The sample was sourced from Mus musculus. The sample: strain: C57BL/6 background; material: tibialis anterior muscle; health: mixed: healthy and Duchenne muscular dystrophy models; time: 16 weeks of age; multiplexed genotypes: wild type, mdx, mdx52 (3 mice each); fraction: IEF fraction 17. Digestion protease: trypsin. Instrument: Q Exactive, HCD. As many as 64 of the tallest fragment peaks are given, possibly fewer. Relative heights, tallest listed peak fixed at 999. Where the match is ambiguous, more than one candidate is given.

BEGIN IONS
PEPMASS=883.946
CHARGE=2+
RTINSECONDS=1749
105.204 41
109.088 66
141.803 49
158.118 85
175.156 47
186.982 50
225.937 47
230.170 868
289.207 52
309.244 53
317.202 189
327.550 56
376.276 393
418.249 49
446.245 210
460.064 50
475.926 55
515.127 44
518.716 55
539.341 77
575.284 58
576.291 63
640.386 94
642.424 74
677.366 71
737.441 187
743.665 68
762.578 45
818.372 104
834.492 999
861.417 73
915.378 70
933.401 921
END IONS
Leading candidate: [TMT6plex]-SEEENDPPTYK[TMT6plex]
Reliability: 0.99
Modifications: a TMT 6/10/11-plex tag on the N-terminus and a TMT 6/10/11-plex tag on K11 | Formula: C71[13C]8H121N15[15N]2O28 | Calculated monoisotopic mass: 1765.8776 Da | Bond coverage: 9 of 10 | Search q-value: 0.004 | From protein: Vigilin (Hdlbp, Q8VDJ3) | Residues: 31-41 | Precursor neutral mass: 1765.877 Da | Specificity: one end was not made by the enzyme | Residues the ladder does not order: E4-N5
What each peak is: 376.28 y1 +K[TMT6plex], 539.34 y2 +Y, 640.39 y3 +T, 737.44 y4 +P, 834.49 y5 +P, 317.20 b1 +[TMT6plex]-S, 446.25 b2 +E, 575.28 b3 +E, 818.37 b5 +EN, 933.40 b6 +D, 289.21 a1, 418.25 a2, 230.17 intact tag